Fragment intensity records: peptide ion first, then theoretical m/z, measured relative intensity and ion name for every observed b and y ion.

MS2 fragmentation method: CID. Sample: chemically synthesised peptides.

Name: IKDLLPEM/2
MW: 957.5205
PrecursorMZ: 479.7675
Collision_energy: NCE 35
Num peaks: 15
150.058 4 y1
242.186 4 b2
279.101 5 y2
357.213 3 b3
376.154 100 y3
405.242 10 b7++
423.225 12 y7++
470.297 53 b4
489.238 11 y4
583.381 87 b5
602.322 4 y5
680.434 3 b6
717.349 4 y6
809.477 14 b7
845.444 2 y7

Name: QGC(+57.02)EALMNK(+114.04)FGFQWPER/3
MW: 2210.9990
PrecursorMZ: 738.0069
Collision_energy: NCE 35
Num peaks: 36
294.150 2 y4++
304.162 3 y2
346.118 2 b3
358.180 4 y5++
401.214 84 y3
431.714 3 y6++
460.225 3 y7++
475.161 4 b4
533.759 19 y8++
546.198 4 b5
573.755 5 b9++
587.294 83 y4
647.289 42 b10++
654.828 17 y9++
659.282 11 b6
675.800 5 b11++
711.849 32 y10++
715.352 42 y5
749.334 4 b12++
777.370 46 y11++
790.322 10 b7
813.364 7 b13++
833.912 31 y12++
862.421 29 y6
869.430 22 y13++
904.365 9 b8
906.403 6 b14++
919.442 100 y7
933.951 12 y14++
1013.967 17 y15++
1019.451 3 b16++
1042.477 7 y16++
1066.510 50 y8
1146.503 2 b9
1308.648 1 y9
1422.691 1 y10

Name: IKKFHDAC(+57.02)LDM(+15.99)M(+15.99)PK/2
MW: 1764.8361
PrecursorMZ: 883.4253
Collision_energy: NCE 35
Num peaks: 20
499.211 7 y8++
517.350 13 b4
538.236 47 y4
653.263 13 y5
654.409 27 b5
698.788 13 y11++
761.846 13 b12++
762.836 73 y12++
769.436 60 b6
810.373 13 b13++
826.883 13 y13++
840.473 13 b7
926.378 13 y7
997.415 53 y8
1000.503 7 b8
1112.442 33 y9
1113.587 27 b9
1228.614 100 b10
1249.501 40 y10
1396.569 27 y11

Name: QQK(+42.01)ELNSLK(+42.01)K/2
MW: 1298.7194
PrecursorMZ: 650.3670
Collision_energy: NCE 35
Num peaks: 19
257.124 11 b2
317.218 36 y2
392.203 4 b6++
427.230 9 b3
430.302 15 y3
517.334 87 y4
522.308 60 y8++
556.273 6 b4
577.314 4 b9++
586.338 7 y9++
631.377 100 y5
669.357 3 b5
744.461 94 y6
783.400 8 b6
873.504 83 y7
983.516 8 b8
1043.609 31 y8
1153.621 12 b9
1171.668 3 y9

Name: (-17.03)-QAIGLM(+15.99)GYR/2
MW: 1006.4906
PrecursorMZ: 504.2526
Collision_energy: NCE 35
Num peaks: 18
175.119 12 y1
183.076 2 b2
271.623 1 y4++
296.160 17 b3
328.165 2 y5++
338.182 9 y2
353.182 22 b4
356.676 21 y6++
395.204 64 y3
413.218 100 y7++
448.737 7 y8++
466.266 61 b5
542.239 86 y4
613.301 53 b6
655.323 15 y5
670.323 9 b7
712.345 68 y6
833.386 18 b8

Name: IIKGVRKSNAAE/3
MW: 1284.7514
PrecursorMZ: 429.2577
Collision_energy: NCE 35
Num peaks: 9
148.060 6 y1
219.098 2 y2
227.175 5 b2
466.251 11 y9++
498.819 5 b9++
530.299 100 y10++
534.338 5 b10++
569.856 34 b11++
586.841 21 y11++

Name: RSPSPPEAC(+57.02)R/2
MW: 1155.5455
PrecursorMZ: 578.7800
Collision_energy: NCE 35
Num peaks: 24
175.119 13 y1
244.140 15 b2
316.645 8 y5++
335.150 2 y2
341.193 2 b3
365.171 27 y6++
376.190 2 b7++
406.187 46 y3
408.687 7 y7++
411.709 6 b8++
428.225 18 b4
457.213 15 y8++
500.729 36 y9++
525.278 21 b5
535.229 15 y4
622.331 2 b6
632.282 8 y5
729.335 24 y6
751.373 48 b7
816.367 7 y7
822.410 10 b8
913.420 100 y8
982.441 11 b9
1000.452 13 y9

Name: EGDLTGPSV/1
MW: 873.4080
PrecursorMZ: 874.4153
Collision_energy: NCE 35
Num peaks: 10
302.171 47 y3
359.193 71 y4
415.182 2 b4
460.240 100 y5
516.230 46 b5
573.324 84 y6
670.304 12 b7
688.351 7 y7
745.373 1 y8
757.336 38 b8

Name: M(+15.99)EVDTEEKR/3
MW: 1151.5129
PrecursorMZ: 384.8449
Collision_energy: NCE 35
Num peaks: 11
175.119 11 y1
216.632 22 y3++
277.085 11 b2
303.214 6 y2
331.677 100 y5++
376.154 22 b3
389.190 17 y6++
432.257 11 y3
438.725 78 y7++
491.181 33 b4
503.246 22 y8++